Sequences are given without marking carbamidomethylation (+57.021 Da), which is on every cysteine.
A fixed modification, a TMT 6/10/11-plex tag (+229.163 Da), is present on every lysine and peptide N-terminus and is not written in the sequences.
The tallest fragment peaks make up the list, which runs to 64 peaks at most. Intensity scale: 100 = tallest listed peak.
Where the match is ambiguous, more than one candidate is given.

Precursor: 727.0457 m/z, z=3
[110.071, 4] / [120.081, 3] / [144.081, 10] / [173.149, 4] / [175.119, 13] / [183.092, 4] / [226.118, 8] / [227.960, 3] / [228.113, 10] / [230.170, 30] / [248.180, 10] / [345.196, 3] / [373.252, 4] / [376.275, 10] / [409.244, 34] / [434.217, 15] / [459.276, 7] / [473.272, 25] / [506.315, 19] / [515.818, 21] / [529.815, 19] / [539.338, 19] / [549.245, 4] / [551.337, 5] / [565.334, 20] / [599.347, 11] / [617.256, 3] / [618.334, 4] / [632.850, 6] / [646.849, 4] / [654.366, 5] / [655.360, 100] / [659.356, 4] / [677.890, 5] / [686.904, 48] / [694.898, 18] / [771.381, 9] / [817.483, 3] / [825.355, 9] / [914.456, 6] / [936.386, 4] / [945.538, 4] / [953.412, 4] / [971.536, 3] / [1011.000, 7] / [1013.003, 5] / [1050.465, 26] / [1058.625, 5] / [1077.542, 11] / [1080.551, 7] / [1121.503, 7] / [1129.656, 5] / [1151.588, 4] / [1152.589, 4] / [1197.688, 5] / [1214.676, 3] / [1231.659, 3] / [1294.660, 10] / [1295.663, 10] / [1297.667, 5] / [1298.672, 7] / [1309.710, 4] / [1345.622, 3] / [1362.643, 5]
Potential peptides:
#1 DKDQLAPQFEDCVR | almost certain
Theoretical neutral mass: 2178.1145 Da | Error: +0.4 ppm | Explained intensity: 36% | Bond coverage: 10 of 13 | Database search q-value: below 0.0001 | Protein: Short stop, isoform H (shot, A1Z9J3) | Location: 5460-5473 | Precursor neutral mass: 2178.115 Da | Residues the ladder does not order: K2-D3, F9-E10, C12-V13
Peak identities:
409.244: b3 2+
230.170: whole tag
1050.465: y8
473.272: b4 2+
565.334: b6 2+
529.815: b5 2+
434.217: y3
175.119: y1
825.355: y6
1121.503: y9
1058.625: b5
677.890: b8 2+
1362.643: y11
1129.656: b6
945.538: b4
549.245: y4
936.386: y7-NH3
953.412: y7
817.483: b3
345.196: b1
617.256: int. PQFED
1345.622: y11-NH3
120.081: immonium F

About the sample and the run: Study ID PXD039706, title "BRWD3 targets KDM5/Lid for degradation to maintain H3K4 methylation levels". This one is from Drosophila melanogaster. The sample: material: embryos; time: 18-24 h after egg laying; extract: anti-HA immunoprecipitation; mixed conditions: BRWD3-HA IP and Oregon-R control IP, 3 replicates each. The digest was prepared with trypsin. Instrument: Orbitrap Fusion, HCD.